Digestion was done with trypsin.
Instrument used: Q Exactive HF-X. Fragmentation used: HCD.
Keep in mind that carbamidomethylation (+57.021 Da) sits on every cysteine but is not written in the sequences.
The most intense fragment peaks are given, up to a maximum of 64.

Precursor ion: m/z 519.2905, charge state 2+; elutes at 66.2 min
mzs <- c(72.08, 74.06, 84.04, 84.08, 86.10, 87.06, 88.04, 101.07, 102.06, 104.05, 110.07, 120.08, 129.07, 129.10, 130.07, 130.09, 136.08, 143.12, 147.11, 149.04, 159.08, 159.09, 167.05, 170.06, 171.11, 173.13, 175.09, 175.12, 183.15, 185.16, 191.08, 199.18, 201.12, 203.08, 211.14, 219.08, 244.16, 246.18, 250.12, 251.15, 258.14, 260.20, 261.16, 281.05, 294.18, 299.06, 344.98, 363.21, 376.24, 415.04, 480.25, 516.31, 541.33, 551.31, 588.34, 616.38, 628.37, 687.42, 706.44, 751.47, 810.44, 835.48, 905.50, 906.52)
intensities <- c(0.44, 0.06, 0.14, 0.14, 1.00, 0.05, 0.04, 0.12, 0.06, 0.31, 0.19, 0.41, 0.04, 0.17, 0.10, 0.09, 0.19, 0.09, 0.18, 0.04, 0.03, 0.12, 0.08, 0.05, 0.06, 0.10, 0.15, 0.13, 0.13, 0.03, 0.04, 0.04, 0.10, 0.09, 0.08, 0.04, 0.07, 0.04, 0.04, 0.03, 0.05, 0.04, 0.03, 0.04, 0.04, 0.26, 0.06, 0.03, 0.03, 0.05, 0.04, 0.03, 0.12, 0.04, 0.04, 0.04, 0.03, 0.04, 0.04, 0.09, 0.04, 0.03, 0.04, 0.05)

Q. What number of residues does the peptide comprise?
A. Length: 9 residues.

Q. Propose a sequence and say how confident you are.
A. MAEVTFVIK (98%)

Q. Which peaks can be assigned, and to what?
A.
y1: 147.11
y2: 260.20
y6: 706.44
y7: 835.48
y8: 906.52
b2: 203.08
y1-H2O: 129.10
y1-NH3: 130.09
a2: 175.09
int VT-CO: 173.13
int VT: 201.12
immonium V: 72.08
immonium T: 74.06
immonium E-H2O: 84.04
immonium K-NH3: 84.08
immonium L/I: 86.10
immonium E: 102.06
immonium M: 104.05
immonium F: 120.08

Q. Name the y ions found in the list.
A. y1, y2, y6, y7 and y8.

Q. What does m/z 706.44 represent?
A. The m/z 706.44 peak is y6, meaning the last 6 residues (VTFVIK), charge 1+.

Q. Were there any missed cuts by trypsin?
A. No site was missed.